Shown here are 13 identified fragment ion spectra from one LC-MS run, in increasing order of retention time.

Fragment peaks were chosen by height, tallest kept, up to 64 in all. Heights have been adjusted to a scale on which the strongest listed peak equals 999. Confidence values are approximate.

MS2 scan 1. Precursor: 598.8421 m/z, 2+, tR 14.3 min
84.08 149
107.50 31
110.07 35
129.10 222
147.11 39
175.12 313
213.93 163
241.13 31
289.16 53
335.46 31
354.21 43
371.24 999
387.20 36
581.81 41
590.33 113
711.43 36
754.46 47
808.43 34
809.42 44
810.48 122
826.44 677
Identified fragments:
ion	m/z
imm(K-NH3)	84.08
y1	175.12
b2-NH3	241.13
y3-NH3	354.21
y3	371.24
b3	387.20
prec-NH3^2	590.33
b7-H2O	808.43
b7-NH3	809.42
y7	810.48
b7	826.44
Candidates:
1. TREPVKDPVR (confidence 0.90)
Share of listed intensity explained: 79% | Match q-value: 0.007 | Protein: Septin-7 (DPMN_193082, A0A9D3Y618) | Location: 58-67 | Taxon: Dreissena polymorpha | Stretches of unproven order: T1-E3, P4-D7, P8-V9

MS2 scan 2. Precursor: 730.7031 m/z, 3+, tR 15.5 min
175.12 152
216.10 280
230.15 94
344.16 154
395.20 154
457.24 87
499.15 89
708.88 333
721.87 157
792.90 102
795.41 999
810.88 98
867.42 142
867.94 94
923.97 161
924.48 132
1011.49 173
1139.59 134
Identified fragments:
ion	m/z
y1	175.12
b2	216.10
internal-KT	230.15
b3	344.16
b4	457.24
y6	795.41
y13^2	810.88
y14^2	867.42
y15^2	923.97
y8	1011.49
y9	1139.59
Candidates:
1. TNQLIEQSHKTDPEEHKR (confidence 0.90)
Share of listed intensity explained: 70% | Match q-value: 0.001 | Protein: Nucleoprotein TPR/MLP1-2 domain-containing protein (DPMN_082895, A0A9D4BAK3) | Location: 721-738 | Taxon: Dreissena polymorpha | Stretches of unproven order: T1-N2, E6-H9, T11-D12, P13-K17

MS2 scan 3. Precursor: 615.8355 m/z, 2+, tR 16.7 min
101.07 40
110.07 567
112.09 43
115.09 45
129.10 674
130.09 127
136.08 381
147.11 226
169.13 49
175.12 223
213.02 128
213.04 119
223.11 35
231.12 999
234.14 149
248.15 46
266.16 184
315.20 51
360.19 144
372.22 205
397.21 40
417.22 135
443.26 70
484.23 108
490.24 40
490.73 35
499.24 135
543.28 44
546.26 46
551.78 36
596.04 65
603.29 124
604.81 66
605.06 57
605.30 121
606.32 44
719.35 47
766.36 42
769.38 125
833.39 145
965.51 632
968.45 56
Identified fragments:
ion	m/z
imm(H)	110.07
y1-H2O	129.10
y1-NH3	130.09
imm(Y)	136.08
y1	147.11
b2-H2O	248.15
b2	266.16
y3	315.20
internal-PVY	360.19
y4	372.22
y5	443.26
y10-NH3^2	543.28
y10^2	551.78
y6	606.32
y7	769.38
y9	965.51
Candidates:
1. KHPVYYAGPAK (confidence 0.99)
Share of listed intensity explained: 53% | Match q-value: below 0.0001 | Protein: fumarate hydratase (DPMN_191874, A0A9D3Y1U5) | Location: 446-456 | Taxon: Dreissena polymorpha | Stretches of unproven order: P3-V4, P9-A10

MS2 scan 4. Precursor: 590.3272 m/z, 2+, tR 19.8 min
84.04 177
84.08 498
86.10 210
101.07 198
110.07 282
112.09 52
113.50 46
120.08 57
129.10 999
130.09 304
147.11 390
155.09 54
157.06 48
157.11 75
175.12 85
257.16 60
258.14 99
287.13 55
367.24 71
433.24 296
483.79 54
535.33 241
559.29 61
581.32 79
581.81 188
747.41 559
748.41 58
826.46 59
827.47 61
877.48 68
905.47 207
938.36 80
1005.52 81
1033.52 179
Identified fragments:
ion	m/z
imm(Q-NH3)	84.04
imm(K-NH3)	84.08
imm(L/I)	86.10
imm(Q)	101.07
imm(R-NH3)	112.09
y1-H2O	129.10
y1-NH3	130.09
y1	147.11
y2-H2O	257.16
y2-NH3	258.14
internal-TGQ	287.13
b3	367.24
y4	433.24
b5	535.33
prec-H2O^2	581.32
prec-NH3^2	581.81
b7	747.41
a9	877.48
b9	905.47
y10-H2O	1005.52
b10	1033.52
Candidates:
1. RPLPAPDTGQK (confidence 0.99)
Share of listed intensity explained: 83% | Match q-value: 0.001 | Protein: C2 domain-containing protein (DPMN_030489, A0A9D4M0X9) | Location: 189-199 | Taxon: Dreissena polymorpha | Stretches of unproven order: R1-L3, P4-A5, P6-D7, T8-G9

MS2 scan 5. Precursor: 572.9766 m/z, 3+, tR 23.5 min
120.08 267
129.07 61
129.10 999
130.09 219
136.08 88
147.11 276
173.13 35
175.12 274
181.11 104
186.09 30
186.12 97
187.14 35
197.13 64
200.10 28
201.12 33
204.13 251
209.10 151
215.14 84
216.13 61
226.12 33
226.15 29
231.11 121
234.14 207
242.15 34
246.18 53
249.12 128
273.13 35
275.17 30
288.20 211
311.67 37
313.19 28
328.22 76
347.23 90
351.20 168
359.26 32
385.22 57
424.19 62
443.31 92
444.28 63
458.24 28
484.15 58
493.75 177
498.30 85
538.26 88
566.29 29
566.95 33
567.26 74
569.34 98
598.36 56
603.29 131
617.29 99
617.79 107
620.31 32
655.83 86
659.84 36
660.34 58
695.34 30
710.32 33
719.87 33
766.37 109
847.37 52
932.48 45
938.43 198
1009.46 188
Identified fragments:
ion	m/z
b2-H2O^2	120.08
y1-H2O	129.10
y1-NH3	130.09
y1	147.11
y4-NH3^2	215.14
y2-H2O	216.13
y2	234.14
internal-QLA	313.19
y3	347.23
b3	385.22
b4	498.30
b5	569.34
Candidates:
1. KQQLAQANNM[Oxidation]QVLSK (confidence 0.90)
Share of listed intensity explained: 37% | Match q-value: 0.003 | Protein: Eukaryotic translation initiation factor 3 subunit D (DPMN_041389, A0A9D4CZB3) | Location: 113-127 | Taxon: Dreissena polymorpha | Stretches of unproven order: K1-Q3, Q6-V12

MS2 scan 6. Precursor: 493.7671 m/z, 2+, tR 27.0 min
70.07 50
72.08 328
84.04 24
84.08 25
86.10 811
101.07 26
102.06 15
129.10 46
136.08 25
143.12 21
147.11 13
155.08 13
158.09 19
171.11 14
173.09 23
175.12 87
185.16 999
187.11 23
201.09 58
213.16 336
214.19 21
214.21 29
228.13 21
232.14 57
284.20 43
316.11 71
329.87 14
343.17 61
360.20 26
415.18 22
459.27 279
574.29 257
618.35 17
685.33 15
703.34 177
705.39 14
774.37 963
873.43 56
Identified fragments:
ion	m/z
imm(V)	72.08
imm(E-H2O)	84.04
imm(L/I)	86.10
imm(Q)	101.07
imm(E)	102.06
internal-VA-CO	143.12
y1-NH3	158.09
internal-VA	171.11
internal-AE-CO	173.09
y1	175.12
a2	185.16
internal-AE	201.09
b2	213.16
internal-VQ	228.13
y2	232.14
b3	284.20
internal-AED	316.11
y3-NH3	343.17
y3	360.20
internal-VAED	415.18
y4	459.27
y5	574.29
y6-H2O	685.33
y6	703.34
y7	774.37
Candidates:
1. LVAEDVQGR (confidence 0.99)
Share of listed intensity explained: 93% | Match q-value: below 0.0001 | Protein: Small ribosomal subunit protein eS1 (DPMN_115966, A0A9D4KNV9) | Location: 86-94 | Taxon: Dreissena polymorpha | Stretches of unproven order: L1-V2

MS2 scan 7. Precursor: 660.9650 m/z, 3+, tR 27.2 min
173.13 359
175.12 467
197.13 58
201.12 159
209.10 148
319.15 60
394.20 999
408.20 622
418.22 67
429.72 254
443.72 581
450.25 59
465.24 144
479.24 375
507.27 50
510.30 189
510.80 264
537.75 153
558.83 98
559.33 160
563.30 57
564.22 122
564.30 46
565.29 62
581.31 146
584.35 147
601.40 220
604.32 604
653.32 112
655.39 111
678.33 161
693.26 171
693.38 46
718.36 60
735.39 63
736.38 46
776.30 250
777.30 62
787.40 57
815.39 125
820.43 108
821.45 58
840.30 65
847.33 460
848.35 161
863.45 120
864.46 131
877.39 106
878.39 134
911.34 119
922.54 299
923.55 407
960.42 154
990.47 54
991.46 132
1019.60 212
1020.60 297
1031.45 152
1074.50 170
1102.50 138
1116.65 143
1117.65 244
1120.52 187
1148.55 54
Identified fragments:
ion	m/z
y1	175.12
b6^2	408.20
b3	418.22
b7^2	443.72
b8^2	479.24
y4	564.22
b5	678.33
y5	693.26
y6-CH4SO	776.30
a6	787.40
b6	815.39
y6	840.30
y7	911.34
y8-CH4SO	960.42
y9-CH4SO	1031.45
y10-CH4SO	1102.50
Candidates:
1. FNRPYHAALAM[Oxidation]ENC[Carbamidomethyl]DR (confidence 0.99)
Share of listed intensity explained: 30% | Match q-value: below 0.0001 | Protein: RRM domain-containing protein (DPMN_064743, A0A9D4CCS4) | Location: 152-167 | Taxon: Dreissena polymorpha | Stretches of unproven order: F1-R3, P4-Y5, N13-D15

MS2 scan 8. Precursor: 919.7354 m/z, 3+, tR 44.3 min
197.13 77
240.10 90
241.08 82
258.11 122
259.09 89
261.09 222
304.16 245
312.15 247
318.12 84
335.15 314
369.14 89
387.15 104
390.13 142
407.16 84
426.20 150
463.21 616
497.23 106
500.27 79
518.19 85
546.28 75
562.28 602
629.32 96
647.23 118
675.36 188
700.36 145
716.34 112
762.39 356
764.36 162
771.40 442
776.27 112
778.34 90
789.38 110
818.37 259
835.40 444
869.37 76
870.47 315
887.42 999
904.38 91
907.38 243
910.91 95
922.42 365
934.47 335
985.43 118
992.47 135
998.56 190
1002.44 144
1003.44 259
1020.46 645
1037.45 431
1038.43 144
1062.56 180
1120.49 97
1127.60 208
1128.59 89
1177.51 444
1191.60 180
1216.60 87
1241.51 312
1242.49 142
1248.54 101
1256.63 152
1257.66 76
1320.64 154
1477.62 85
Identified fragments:
ion	m/z
internal-PVD	312.15
y2-NH3	318.12
y2	335.15
internal-PVDN	426.20
y3	463.21
internal-PVDNA	497.23
internal-KEEI	500.27
y4	562.28
y5	675.36
y6	762.39
b7	778.34
y15^2	869.37
b8	907.38
y7	922.42
a9	992.47
b9-NH3	1003.44
b9	1020.46
y8	1037.45
y9-CH4SO	1120.49
y10-CH4SO	1177.51
b11	1216.60
y10	1241.51
y11-CH4SO	1248.54
y13-CH4SO	1477.62
Candidates:
1. TTC[Carbamidomethyl]GTKEEIPVDNAGM[Oxidation]DC[Carbamidomethyl]SIVQC[Carbamidomethyl]R (confidence 0.99)
Share of listed intensity explained: 46% | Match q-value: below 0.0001 | Protein: Uncharacterized protein (DPMN_108189, A0A9D4QKP6) | Location: 826-849 | Taxon: Dreissena polymorpha | Stretches of unproven order: T1-E7, P10-V11, D12-A14, G15-M16, C23-R24
Probable co-eluting peptide: MEEQEEKVAAM[Oxidation]LEER, 2+, precursor 919.42. Ions: b2 261.09, y2 304.16, b3 390.13, b4 518.19, y4 546.28, b5 647.23, y6 764.36, b6 776.27, y7 835.40, y8 934.47, y9 1062.56, y10 1191.60, y11 1320.64

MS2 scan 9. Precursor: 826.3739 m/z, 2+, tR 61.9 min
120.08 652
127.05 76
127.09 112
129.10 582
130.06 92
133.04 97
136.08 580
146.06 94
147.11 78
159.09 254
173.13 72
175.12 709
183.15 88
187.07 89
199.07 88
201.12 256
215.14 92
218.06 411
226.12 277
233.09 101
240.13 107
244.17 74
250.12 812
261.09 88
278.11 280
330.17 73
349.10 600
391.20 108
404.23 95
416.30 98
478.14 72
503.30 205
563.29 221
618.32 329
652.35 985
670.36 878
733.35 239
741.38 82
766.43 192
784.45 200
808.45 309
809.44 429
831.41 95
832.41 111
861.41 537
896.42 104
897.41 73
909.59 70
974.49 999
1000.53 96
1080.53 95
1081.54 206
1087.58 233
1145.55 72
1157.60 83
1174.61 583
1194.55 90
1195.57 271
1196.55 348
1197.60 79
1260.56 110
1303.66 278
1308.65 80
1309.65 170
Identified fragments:
ion	m/z
a1	133.04
y1	175.12
b2	218.06
internal-ESI	330.17
b3	349.10
y3	404.23
b4	478.14
y4	503.30
y5	618.32
y6	733.35
y7	861.41
y8	974.49
y9	1087.58
y10	1174.61
y11	1303.66
Candidates:
1. C[Carbamidomethyl]GMESIIQDDVTQR (confidence 0.99)
Share of listed intensity explained: 34% | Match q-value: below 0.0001 | Protein: Phospholipid/glycerol acyltransferase domain-containing protein (DPMN_098181, A0A9D4LEP3) | Location: 139-152 | Taxon: Dreissena polymorpha | Stretches of unproven order: C1-G2, T12-Q13

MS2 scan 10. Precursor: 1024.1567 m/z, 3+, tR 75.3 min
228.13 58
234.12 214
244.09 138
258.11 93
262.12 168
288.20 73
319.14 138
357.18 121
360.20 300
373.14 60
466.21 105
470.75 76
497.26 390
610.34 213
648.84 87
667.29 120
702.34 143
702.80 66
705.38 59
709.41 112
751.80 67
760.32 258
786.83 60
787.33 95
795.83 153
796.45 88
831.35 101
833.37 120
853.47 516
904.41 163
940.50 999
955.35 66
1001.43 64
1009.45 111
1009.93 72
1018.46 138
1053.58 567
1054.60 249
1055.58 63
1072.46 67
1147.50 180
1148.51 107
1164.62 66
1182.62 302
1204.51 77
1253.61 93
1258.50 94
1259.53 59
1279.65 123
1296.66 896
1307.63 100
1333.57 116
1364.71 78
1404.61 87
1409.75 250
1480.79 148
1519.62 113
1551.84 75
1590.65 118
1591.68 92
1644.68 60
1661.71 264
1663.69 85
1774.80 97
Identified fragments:
ion	m/z
internal-IN	228.13
a2	234.12
internal-NE	244.09
internal-GEA	258.11
b2	262.12
b3	319.14
internal-INE	357.18
y3	360.20
internal-GEAD	373.14
b4	466.21
y9^2	470.75
y4	497.26
y5	610.34
y12^2	648.84
b12^2	667.29
b6	702.34
b13^2	702.80
y13^2	705.38
y6	709.41
b14-NH3^2	751.80
b14^2	760.32
b15-H2O^2	786.83
b15-NH3^2	787.33
b15^2	795.83
y7	796.45
b16^2	831.35
b7	833.37
y8	853.47
b8	904.41
y9	940.50
b9-NH3	1001.43
b19^2	1009.45
b9	1018.46
y10	1053.58
b10	1147.50
y11-H2O	1164.62
y11	1182.62
b11	1204.51
y24^2	1253.61
y12-NH3	1279.65
y12	1296.66
b12	1333.57
b13	1404.61
y13	1409.75
y14	1480.79
b14	1519.62
y15	1551.84
b15	1590.65
b16-NH3	1644.68
b16	1661.71
b17	1774.80
Candidates:
1. NFGFVHMANEGEADAAINELSGSVIHGQR (confidence 0.99)
Share of listed intensity explained: 88% | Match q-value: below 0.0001 | Protein: RRM domain-containing protein (DPMN_101506, A0A9D4LIW2) | Location: 37-65 | Taxon: Dreissena polymorpha | Stretches of unproven order: N1-F2, G27-R29

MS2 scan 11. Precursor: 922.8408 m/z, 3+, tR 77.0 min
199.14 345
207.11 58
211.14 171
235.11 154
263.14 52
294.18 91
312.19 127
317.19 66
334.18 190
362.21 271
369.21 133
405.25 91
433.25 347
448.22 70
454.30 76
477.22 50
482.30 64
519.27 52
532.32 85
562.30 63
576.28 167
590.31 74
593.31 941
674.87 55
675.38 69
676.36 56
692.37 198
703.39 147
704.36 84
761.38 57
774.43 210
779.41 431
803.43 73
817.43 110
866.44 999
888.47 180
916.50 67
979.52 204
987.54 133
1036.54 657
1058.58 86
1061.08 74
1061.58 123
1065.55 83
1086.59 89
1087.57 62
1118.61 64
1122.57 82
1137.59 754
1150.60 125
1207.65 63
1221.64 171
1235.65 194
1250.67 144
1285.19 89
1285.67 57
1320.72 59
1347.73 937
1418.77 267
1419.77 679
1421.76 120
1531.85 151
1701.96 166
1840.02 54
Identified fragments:
ion	m/z
b2	199.14
internal-YA-CO	207.11
internal-PI	211.14
internal-YA	235.11
internal-VY	263.14
internal-PIT-H2O	294.18
internal-PIT	312.19
internal-VYA	334.18
b3	362.21
internal-PITG	369.21
a4	405.25
b4	433.25
internal-YAVN	448.22
internal-PNAHG	477.22
internal-PITGI	482.30
b5	532.32
y5-NH3	576.28
internal-PNAHGL	590.31
y5	593.31
b13^2	674.87
y6	692.37
y7	779.41
y8	866.44
y9	979.52
y10	1036.54
y21^2	1061.08
y21^2 M+1	1061.58
b10	1065.55
b11	1122.57
y11	1137.59
b12	1235.65
y12	1250.67
y13	1347.73
y14	1418.77
b14	1419.77
y15	1531.85
y17	1701.96
Candidates:
1. VVYAVNPNAHGLLAPITGISSVPSFSR (confidence 0.99)
Share of listed intensity explained: 80% | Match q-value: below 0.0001 | Protein: Pyruvate kinase (DPMN_181123, A0A9D4I507) | Location: 579-605 | Taxon: Dreissena polymorpha | Stretches of unproven order: P7-H10, P23-R27

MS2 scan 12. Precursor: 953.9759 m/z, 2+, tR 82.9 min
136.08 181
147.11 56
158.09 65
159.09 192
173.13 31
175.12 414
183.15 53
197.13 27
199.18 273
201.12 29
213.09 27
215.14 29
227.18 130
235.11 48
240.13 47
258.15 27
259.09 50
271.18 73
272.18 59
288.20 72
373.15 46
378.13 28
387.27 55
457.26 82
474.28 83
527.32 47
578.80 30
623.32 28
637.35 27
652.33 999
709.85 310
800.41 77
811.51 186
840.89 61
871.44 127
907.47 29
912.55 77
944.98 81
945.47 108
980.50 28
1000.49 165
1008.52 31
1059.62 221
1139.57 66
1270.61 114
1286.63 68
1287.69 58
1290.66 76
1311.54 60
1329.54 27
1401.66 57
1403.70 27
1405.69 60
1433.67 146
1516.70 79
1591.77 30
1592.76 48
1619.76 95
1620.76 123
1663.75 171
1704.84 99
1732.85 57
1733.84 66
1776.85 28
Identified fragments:
ion	m/z
imm(Y)	136.08
y1-NH3	158.09
imm(W)	159.09
y1	175.12
a2	199.18
b2	227.18
internal-AY	235.11
y2-NH3	271.18
y2	288.20
internal-FDD	378.13
y3-NH3	457.26
y3	474.28
y8^2	578.80
y4	637.35
y9^2	652.33
y10^2	709.85
y5	800.41
y12^2	840.89
y6	871.44
b7	907.47
prec-H2O^2	944.98
prec-NH3^2	945.47
y7	1000.49
y8-NH3	1139.57
b10	1270.61
y9-NH3	1286.63
y10-NH3	1401.66
b11	1433.67
y11-NH3	1516.70
a12	1591.77
a12 M+1	1592.76
b12	1619.76
b12 M+1	1620.76
y12-NH3	1663.75
a13	1704.84
b13	1732.85
b13 M+1	1733.84
y13-NH3	1776.85
Candidates:
1. IIFDDFREAYYWLR (confidence 0.99)
Share of listed intensity explained: 77% | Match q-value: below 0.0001 | Protein: Dolichyl-diphosphooligosaccharide--protein glycosyltransferase subunit STT3A (DPMN_022692, A0A9D4NMX3) | Location: 507-520 | Taxon: Dreissena polymorpha | Stretches of unproven order: F3-D4

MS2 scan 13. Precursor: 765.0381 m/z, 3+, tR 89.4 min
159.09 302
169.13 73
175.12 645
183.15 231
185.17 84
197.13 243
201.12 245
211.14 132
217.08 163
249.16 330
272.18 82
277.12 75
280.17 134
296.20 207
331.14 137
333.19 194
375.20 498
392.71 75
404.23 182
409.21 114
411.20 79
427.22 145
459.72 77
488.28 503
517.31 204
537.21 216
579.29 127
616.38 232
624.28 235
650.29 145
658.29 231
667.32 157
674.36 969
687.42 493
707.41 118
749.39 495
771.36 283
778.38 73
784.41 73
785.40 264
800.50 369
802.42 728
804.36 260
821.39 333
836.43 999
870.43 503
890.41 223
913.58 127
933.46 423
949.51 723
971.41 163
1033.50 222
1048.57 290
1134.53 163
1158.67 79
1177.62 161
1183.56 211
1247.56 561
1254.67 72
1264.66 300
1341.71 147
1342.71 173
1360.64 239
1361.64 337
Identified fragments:
ion	m/z
imm(W)	159.09
y1	175.12
a2	249.16
y3	375.20
y6-H2O^2	392.71
y4	488.28
b10^2	624.28
y5	674.36
y6-H2O	784.41
y6-NH3	785.40
y6	802.42
b7	890.41
y7	933.46
b10-CH4SO	1183.56
b10	1247.56
b11	1360.64
b11 M+1	1361.64
Candidates:
1. LYM[Oxidation]LSHEIEDLMQWIAER (confidence 0.90)
Share of listed intensity explained: 39% | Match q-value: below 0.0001 | Protein: Uncharacterized protein (DPMN_099607, A0A9D4R8C0) | Location: 47-64 | Taxon: Dreissena polymorpha | Stretches of unproven order: L1-E7, I8-D10, A16-E17

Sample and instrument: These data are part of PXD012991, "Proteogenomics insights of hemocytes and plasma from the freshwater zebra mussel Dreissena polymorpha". Organism: Dreissena polymorpha. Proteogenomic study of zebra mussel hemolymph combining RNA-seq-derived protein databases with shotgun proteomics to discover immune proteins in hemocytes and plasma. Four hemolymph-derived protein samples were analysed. Digestion was done with trypsin. Acquisition instrument: Q Exactive.